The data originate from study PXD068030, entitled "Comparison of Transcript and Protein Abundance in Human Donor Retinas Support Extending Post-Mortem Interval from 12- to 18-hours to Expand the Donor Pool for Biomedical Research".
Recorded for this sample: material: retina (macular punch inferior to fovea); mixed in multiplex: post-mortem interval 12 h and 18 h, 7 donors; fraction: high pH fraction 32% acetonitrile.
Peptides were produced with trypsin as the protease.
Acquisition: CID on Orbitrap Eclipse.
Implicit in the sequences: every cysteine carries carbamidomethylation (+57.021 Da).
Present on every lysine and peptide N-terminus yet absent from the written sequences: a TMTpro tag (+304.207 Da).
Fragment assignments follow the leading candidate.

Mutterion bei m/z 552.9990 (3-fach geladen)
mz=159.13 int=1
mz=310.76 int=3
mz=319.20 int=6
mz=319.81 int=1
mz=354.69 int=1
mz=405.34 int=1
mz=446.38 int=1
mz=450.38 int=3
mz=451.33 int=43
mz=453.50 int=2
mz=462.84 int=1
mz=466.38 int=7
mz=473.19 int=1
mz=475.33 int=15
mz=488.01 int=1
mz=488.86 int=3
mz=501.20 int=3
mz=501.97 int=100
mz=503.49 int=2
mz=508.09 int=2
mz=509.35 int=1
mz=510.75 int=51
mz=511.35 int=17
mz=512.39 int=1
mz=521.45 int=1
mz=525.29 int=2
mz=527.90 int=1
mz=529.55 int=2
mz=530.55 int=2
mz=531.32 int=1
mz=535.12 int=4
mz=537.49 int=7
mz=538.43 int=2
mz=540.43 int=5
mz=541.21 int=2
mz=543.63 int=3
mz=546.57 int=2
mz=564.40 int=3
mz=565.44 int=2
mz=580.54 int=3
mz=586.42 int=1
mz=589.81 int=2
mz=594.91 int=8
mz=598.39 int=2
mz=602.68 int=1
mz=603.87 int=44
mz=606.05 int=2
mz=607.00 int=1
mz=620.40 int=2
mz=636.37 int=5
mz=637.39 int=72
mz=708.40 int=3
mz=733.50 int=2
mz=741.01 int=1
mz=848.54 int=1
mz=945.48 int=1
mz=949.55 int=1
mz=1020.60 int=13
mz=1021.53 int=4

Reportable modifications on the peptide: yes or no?
Modifications to report: none.

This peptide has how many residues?
9 residues long.

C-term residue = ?
Lysine (K)

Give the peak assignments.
[(451.33, "y1 +K"), (637.39, "y2 +W"), (319.20, "y2 2+"), (620.40, "b3 +TTL"), (733.50, "b4 +L"), (949.55, "b6 +DT"), (1020.60, "b7 +A")]

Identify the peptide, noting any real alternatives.
TTLLDTAWK (0.99)